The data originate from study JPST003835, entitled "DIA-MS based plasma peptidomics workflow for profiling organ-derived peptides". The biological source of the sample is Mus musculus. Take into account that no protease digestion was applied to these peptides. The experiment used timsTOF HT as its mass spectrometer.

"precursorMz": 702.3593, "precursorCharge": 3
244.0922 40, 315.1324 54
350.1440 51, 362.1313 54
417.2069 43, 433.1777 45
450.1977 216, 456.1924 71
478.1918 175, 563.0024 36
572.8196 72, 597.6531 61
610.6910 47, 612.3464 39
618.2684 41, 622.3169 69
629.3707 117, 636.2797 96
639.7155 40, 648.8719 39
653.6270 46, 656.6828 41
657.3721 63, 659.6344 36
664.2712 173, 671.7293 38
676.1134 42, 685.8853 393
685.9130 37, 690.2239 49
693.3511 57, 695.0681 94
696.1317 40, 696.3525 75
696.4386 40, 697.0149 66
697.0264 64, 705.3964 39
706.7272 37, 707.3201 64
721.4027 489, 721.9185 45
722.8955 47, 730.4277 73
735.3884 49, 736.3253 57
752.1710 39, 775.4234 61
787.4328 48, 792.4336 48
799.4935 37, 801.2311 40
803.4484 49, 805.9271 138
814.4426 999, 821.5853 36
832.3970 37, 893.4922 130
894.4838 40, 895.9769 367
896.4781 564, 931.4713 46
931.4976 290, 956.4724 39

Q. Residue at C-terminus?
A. Arginine, written R.

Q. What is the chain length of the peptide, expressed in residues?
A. 19 residues in total.

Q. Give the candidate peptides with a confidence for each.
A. GGEAYWAGGLHLYTPLPFR (secure)

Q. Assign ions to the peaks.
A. b3 244.0922 | b4 315.1324 | a5 450.1977 | b5 478.1918 | y5-NH3 612.3464 | y5 629.3707 | a6 636.2797 | y11^2+ 657.3721 | b6 664.2712 | y12^2+ 685.8853 | precursor-H2O^3+ 696.3525 | y13^2+ 721.4027 | y6 730.4277 | y14-NH3^2+ 805.9271 | y14^2+ 814.4426 | y7 893.4922 | y15^2+ 895.9769 | y15^2+ M+1 896.4781 | y16^2+ 931.4976

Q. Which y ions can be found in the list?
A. y5, y6, y7, y11, y12, y13, y14, y15 and y16.